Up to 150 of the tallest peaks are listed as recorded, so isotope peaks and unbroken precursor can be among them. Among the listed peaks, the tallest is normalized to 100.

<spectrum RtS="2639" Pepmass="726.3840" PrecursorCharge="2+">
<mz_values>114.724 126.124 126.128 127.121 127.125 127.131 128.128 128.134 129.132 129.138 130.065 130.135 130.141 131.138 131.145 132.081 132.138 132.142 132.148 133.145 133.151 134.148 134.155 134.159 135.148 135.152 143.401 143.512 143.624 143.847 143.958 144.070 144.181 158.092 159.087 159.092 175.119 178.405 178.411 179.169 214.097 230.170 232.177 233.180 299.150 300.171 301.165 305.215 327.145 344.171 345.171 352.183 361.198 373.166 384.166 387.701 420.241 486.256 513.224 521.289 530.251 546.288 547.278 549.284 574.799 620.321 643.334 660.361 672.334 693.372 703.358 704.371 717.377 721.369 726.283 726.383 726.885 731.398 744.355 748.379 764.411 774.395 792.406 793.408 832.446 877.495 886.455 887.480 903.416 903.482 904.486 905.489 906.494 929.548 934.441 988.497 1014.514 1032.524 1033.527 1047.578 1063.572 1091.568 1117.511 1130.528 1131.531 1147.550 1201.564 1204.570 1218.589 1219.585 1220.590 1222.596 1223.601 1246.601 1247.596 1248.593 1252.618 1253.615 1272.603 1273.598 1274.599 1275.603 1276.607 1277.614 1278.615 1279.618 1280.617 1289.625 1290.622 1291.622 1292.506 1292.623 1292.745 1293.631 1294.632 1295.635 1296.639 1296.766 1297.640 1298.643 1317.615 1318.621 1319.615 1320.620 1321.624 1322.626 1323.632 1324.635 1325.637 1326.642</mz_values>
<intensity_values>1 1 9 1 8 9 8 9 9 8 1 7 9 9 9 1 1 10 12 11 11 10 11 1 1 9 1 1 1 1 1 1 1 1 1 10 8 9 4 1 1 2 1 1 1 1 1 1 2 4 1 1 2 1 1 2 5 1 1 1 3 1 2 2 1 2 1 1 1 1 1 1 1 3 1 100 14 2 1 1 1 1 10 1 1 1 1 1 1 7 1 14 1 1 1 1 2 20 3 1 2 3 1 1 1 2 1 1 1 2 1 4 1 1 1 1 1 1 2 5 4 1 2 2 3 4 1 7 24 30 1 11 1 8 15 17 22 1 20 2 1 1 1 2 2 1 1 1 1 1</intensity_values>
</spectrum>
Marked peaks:
m/z 175.119: y1
m/z 361.198: y2
m/z 547.278: y3
m/z 660.361: y4
m/z 731.398: y5
m/z 832.446: y6
m/z 903.482: y7
m/z 1032.524: y8
m/z 420.241: b1
m/z 549.284: b2
m/z 620.321: b3
m/z 721.369: b4
m/z 792.406: b5
m/z 905.489: b6
m/z 1091.568: b7
m/z 158.092: y1-NH3
m/z 344.171: y2-NH3
m/z 530.251: y3-NH3
m/z 643.334: y4-NH3
m/z 886.455: y7-NH3
m/z 1014.514: y8-H2O
m/z 703.358: b4-H2O
m/z 774.395: b5-H2O
m/z 887.480: b6-H2O
m/z 521.289: a2
m/z 693.372: a4
m/z 764.411: a5
m/z 877.495: a6
m/z 1063.572: a7
m/z 717.377: parent-H2O^2+
m/z 726.383: parent^2+
m/z 159.092: imm(W)
m/z 305.215: cleaved tag
m/z 126.124: reporter ion
m/z 126.128: reporter ion
m/z 127.121: reporter ion
m/z 127.125: reporter ion
m/z 127.131: reporter ion
m/z 128.128: reporter ion
m/z 128.134: reporter ion
m/z 129.132: reporter ion
m/z 129.138: reporter ion
m/z 130.135: reporter ion
m/z 130.141: reporter ion
m/z 131.138: reporter ion
m/z 131.145: reporter ion
m/z 132.138: reporter ion
m/z 132.142: reporter ion
m/z 132.148: reporter ion
m/z 133.145: reporter ion
m/z 133.151: reporter ion
m/z 134.148: reporter ion
m/z 134.155: reporter ion
m/z 134.159: reporter ion
m/z 135.148: reporter ion
m/z 135.152: reporter ion
m/z 345.171: y2-NH3 isotope
m/z 726.885: parent^2+ isotope
m/z 793.408: b5 isotope
m/z 904.486: y7 isotope
m/z 906.494: b6 isotope
m/z 1033.527: y8 isotope
Best candidate: [TMTpro]-DEATALWWR
Estimated probability: 99%
Close rivals: -
Precursor error: +0.3 ppm
Share of listed intensity explained: 62%
Cleavages seen: 8 of 8
Organism: Homo sapiens

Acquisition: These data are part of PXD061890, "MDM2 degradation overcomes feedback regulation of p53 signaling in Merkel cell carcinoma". The sample is from Homo sapiens. Proteins were subjected to digestion with trypsin. The instrument was Orbitrap Fusion Lumos, and the fragmentation method was HCD.